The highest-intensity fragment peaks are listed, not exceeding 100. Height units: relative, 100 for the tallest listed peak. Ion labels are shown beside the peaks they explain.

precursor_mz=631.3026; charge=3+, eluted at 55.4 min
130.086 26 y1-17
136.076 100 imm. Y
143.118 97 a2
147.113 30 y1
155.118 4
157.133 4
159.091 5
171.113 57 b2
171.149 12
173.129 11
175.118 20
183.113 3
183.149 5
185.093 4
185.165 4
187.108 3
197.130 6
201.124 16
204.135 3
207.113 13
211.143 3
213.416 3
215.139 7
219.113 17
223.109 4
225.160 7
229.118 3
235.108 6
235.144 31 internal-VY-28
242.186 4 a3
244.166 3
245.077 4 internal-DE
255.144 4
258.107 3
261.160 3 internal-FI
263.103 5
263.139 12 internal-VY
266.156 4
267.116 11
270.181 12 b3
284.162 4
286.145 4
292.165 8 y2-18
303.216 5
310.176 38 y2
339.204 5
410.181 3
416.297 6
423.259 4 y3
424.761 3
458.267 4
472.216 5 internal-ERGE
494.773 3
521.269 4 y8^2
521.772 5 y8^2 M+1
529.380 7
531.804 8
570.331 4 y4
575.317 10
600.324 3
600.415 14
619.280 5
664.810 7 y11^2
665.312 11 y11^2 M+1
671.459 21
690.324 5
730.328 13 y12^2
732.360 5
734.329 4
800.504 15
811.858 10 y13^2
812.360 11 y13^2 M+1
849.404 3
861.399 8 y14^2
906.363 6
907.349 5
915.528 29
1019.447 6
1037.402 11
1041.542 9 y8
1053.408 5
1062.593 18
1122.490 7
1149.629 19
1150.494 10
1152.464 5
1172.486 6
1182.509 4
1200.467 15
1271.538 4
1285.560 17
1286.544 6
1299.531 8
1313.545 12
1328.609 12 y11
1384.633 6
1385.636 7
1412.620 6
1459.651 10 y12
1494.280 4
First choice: AVVYMGDDERGEFIYK (very high)
Formula: C85H126N20O27S
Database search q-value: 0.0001
Order not shown by the fragments: A1-V2, G6-D8, E9-E12

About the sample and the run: Enzyme: trypsin. Acquisition details: instrument Q Exactive, fragmentation HCD.